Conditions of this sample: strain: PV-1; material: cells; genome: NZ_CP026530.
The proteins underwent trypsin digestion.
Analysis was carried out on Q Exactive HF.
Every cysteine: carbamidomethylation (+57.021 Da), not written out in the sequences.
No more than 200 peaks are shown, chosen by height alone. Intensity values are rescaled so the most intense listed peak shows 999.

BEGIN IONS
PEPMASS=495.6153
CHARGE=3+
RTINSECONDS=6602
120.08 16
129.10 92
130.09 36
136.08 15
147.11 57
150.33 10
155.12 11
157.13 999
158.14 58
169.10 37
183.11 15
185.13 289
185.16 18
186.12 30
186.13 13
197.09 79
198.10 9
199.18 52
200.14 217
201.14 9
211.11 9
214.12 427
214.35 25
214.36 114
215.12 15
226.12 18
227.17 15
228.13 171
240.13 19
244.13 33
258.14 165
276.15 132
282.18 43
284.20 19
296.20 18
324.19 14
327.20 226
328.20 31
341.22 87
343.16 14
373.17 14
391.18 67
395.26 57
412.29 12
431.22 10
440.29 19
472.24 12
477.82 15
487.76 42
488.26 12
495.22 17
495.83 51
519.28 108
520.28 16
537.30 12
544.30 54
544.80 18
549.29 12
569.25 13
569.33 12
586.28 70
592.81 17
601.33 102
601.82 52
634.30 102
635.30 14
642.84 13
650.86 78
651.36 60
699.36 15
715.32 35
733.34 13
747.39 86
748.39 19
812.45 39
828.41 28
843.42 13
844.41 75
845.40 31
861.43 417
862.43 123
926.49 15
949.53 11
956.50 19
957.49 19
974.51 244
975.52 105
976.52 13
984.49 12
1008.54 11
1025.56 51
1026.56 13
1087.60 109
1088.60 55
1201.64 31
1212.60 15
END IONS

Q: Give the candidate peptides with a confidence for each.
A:
- AIVNLINLDKDEK - firm

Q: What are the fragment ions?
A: y1-H2O at 129.10 | y1-NH3 at 130.09 | y1 at 147.11 | a2 at 157.13 | a2 13C at 158.14 | b2 at 185.13 | internal VN-CO at 186.12 | b2 13C at 186.13 | internal LI-CO at 199.18 | internal NL-CO at 200.14 | internal NL-CO 13C at 201.14 | internal VN at 214.12 | internal VN 13C at 215.12 | internal LI at 227.17 | internal NL at 228.13 | internal DK at 244.13 | y2-H2O at 258.14 | y2 at 276.15 | b3 at 284.20 | internal IVN at 327.20 | internal IVN 13C at 328.20 | internal NLI at 341.22 | internal NLD at 343.16 | y3-H2O at 373.17 | y3 at 391.18 | y7++ at 431.22 | internal IVNL at 440.29 | internal LDKD at 472.24 | y8++ at 487.76 | y8++ 13C at 488.26 | y4 at 519.28 | y4 13C at 520.28 | y9++ at 544.30 | y9++ 13C at 544.80 | y10-NH3++ at 592.81 | y10++ at 601.33 | y10++ 13C at 601.82 | y5 at 634.30 | y5 13C at 635.30 | y11++ at 650.86 | y11++ 13C at 651.36 | y6 at 747.39 | y6 13C at 748.39 | y7-H2O at 843.42 | y7-NH3 at 844.41 | y7-NH3 13C at 845.40 | y7 at 861.43 | y7 13C at 862.43 | b9-NH3 at 949.53 | y8-H2O at 956.50 | y8-NH3 at 957.49 | y8 at 974.51 | y8 13C at 975.52 | y8 13C2 at 976.52 | y9 at 1087.60 | y9 13C at 1088.60 | y10 at 1201.64

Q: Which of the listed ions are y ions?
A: y1, y2, y3, y4, y5, y6, y7, y8, y9, y10 and y11.

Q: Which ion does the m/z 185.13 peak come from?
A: m/z 185.13 is due to b2, that is, the first 2 residues (AI), charge 1+.

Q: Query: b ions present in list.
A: b2 and b3.

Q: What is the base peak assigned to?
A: The m/z 157.13 peak is a2, meaning the first 2 residues (AI), charge 1+, minus CO.